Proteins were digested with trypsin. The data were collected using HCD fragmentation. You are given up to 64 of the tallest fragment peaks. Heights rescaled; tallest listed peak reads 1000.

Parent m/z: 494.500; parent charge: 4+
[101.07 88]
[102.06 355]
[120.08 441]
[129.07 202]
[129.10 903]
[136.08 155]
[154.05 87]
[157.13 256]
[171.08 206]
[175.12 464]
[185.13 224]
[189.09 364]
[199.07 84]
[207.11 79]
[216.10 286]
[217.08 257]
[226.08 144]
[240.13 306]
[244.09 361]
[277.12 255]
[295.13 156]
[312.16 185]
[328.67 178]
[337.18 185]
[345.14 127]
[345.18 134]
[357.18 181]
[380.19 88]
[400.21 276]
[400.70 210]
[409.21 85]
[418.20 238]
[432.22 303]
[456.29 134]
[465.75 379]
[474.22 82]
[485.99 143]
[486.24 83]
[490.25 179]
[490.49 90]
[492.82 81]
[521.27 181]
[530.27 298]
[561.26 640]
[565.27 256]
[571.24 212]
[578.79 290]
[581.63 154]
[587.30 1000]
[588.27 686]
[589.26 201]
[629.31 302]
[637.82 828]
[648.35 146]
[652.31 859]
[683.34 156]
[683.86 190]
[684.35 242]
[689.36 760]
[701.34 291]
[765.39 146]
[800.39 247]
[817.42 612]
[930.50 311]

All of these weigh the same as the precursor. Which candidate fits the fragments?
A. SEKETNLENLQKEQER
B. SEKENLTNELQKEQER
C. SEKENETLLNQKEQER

Candidate B. Matched b and y ions: 12 for A, 16 for B and 10 for C.

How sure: very high, 99%
Peaks accounted for:
101.07 → immonium Q
102.06 → immonium E
175.12 → y1
189.09 → a2
199.07 → b2-H2O
216.10 → internal TN
217.08 → b2
226.08 → internal EN-H2O
244.09 → internal EN
345.14 → internal TNE
345.18 → b3
357.18 → internal ENL
400.21 → y6-H2O^2+
400.70 → y6-NH3^2+
409.21 → y6^2+
432.22 → y3
465.75 → y7^2+
474.22 → b4
490.25 → p-NH3^4+
490.49 → p-NH3^4+ iso1
521.27 → y8-H2O^2+
530.27 → y8^2+
561.26 → y4
571.24 → b5-NH3
578.79 → y9-NH3^2+
587.30 → y9^2+
588.27 → b5
629.31 → y10-NH3^2+
637.82 → y10^2+
683.34 → b6-H2O
689.36 → y5
701.34 → b6
800.39 → y6-NH3
817.42 → y6
930.50 → y7